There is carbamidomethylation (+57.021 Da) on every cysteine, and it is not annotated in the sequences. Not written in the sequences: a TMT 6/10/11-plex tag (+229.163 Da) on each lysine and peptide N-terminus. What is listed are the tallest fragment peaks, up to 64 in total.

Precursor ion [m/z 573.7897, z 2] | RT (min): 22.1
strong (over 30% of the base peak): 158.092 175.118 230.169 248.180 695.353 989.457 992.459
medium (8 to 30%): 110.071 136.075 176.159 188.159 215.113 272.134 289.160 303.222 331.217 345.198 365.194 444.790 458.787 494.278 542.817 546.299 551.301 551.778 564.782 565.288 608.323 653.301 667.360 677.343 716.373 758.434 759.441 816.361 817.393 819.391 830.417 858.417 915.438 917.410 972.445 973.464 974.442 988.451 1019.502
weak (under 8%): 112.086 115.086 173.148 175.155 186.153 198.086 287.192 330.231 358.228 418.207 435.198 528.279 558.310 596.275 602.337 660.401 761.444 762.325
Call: TYGGSYGGR
Match confidence: confident
PTMs: only the fixed ones | Formula: C47[13C]4H76N13[15N]O16 | Precursor mass error: -1.7 ppm | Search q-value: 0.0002 | Order not shown by the fragments: none
Ions assigned:
- 112.086: imm R-NH3
- 136.075: imm Y
- 158.092: y1-NH3
- 175.118: y1
- 215.113: y2-NH3
- 230.169: intact tag
- 272.134: y3-NH3
- 289.160: y3
- 303.222: a1
- 331.217: b1
- 435.198: y4-NH3
- 494.278: b2
- 551.301: b3
- 564.782: precursor-H2O 2+
- 565.288: precursor-H2O 2+ 13C
- 596.275: y6
- 608.323: b4
- 653.301: y7
- 667.360: a5
- 677.343: b5-H2O
- 695.353: b5
- 816.361: y8
- 830.417: a6
- 858.417: b6
- 915.438: b7

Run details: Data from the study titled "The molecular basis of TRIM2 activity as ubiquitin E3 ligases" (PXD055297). Species in the dataset: Homo sapiens and Mus musculus. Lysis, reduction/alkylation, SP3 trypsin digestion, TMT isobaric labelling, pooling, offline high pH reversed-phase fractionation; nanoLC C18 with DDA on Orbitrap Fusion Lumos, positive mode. The proteins underwent trypsin digestion. Note that fragmentation was by HCD.